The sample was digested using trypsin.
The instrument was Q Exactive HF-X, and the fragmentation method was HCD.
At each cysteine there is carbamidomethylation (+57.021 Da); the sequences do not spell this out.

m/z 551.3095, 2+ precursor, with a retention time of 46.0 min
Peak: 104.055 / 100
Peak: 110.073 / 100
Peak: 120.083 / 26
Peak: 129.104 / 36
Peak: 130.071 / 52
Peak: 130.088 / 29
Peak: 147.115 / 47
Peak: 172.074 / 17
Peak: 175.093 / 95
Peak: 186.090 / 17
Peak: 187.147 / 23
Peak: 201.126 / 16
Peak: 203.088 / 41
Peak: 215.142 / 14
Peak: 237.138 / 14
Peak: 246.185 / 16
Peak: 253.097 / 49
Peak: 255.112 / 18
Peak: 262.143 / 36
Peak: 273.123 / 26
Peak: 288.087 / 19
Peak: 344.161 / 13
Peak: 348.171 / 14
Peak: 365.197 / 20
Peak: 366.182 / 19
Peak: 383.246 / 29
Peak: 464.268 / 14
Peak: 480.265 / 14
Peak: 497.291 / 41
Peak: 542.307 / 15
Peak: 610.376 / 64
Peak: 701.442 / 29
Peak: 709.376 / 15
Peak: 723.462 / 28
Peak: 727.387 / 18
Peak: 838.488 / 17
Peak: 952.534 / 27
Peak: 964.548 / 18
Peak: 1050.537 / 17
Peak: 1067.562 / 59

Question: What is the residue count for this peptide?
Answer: It has 9 residues.

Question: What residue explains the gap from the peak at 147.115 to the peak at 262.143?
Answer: The spacing comes out at 115.028. That corresponds to aspartate (D), residue mass 115.027.

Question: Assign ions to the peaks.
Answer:
110.073  imm(H)
120.083  imm(F)
129.104  y1-H2O
130.088  y1-NH3
147.115  y1
253.097  b2
262.143  y2
348.171  b3-H2O
366.182  b3
542.307  precursor-H2O²⁺
709.376  b6-H2O
727.387  b6
964.548  y8

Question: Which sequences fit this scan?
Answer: HDIITFIDK 99%
Looks chimeric with: MAGNTLDNDILNHVK/3 at m/z 552.29, with b2 203.088, y2 246.185, y3 383.246, y4 497.291, y5 610.376, y6 723.462, y7 838.488, y8 952.534, y9 1067.562